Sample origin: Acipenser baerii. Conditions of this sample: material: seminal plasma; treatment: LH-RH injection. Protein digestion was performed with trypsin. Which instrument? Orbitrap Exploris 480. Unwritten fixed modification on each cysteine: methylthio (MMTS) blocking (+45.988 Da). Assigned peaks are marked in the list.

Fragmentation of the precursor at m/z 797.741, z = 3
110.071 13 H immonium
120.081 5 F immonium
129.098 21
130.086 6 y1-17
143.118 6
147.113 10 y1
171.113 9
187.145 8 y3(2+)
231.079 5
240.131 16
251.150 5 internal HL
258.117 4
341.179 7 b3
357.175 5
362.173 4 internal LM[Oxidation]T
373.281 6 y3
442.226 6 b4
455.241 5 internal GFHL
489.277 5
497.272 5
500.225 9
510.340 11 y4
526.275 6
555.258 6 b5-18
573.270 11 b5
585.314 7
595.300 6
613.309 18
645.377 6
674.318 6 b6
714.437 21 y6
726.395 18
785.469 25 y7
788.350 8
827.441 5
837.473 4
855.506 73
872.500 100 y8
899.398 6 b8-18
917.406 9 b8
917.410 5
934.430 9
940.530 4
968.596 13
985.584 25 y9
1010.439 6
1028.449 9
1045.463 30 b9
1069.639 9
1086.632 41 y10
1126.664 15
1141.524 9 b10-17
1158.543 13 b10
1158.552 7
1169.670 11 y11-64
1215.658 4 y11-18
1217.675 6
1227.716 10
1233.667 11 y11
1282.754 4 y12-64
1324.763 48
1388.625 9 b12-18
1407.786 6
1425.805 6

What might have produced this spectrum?
[Gln->pyro-Glu]-QKTTMTNEQLM[Oxidation]TISAGFHLLK
Probability correct: 0.99
Other possibilities: none

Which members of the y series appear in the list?
y1, y3, y4, y6, y7, y8, y9, y10 and y11.

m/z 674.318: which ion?
The m/z 674.318 peak is b6, meaning the first 6 residues (QKTTMT), charge 1+.